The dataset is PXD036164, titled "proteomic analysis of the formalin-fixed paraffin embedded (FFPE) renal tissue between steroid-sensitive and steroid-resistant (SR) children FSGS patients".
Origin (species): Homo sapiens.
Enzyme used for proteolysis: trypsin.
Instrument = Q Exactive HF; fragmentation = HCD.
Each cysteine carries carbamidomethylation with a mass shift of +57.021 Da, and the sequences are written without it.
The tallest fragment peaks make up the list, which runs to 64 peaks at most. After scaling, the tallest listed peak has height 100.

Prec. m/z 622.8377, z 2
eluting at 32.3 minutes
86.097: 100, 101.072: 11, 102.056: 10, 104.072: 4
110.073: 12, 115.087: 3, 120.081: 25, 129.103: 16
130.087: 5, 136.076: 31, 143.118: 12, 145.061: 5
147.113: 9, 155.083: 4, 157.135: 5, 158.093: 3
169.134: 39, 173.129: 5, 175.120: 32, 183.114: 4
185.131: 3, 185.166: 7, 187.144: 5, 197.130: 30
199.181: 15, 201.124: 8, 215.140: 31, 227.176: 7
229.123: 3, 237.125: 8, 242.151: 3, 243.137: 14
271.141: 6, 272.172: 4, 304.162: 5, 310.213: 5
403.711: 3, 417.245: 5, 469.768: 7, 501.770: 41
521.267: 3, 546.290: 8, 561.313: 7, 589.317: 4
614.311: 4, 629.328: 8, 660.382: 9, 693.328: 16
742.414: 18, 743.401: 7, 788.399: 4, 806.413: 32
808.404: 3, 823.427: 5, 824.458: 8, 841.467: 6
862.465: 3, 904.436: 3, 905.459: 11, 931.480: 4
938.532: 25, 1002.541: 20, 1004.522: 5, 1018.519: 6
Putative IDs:
1. LEPVIM[+15.9949]ELER - almost certain
Modifications: oxidation on M6
Formula: C54H93N13O18S
Matched intensity: 60%
Bonds covered: 7 of 9
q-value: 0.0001
Residues whose order the peaks leave open: L1-E2, P3-V4
Peak identities: y1 175.120 | y2 304.162 | y3 417.245 | y4 546.290 | y5 693.328 | y6 806.413 | y6++ 403.711 | y8 1002.541 | y8++ 501.770 | b2 243.137 | y1-NH3 158.093 | y5-CH4SO 629.328 | y6-CH4SO 742.414 | y6-H2O 788.399 | y8-CH4SO 938.532 | y8-CH4SO++ 469.768 | a2 215.140 | p-NH3++ 614.311 | internal PV-CO 169.134 | internal PV 197.130 | internal PVI 310.213 | L/I immonium 86.097 | E immonium 102.056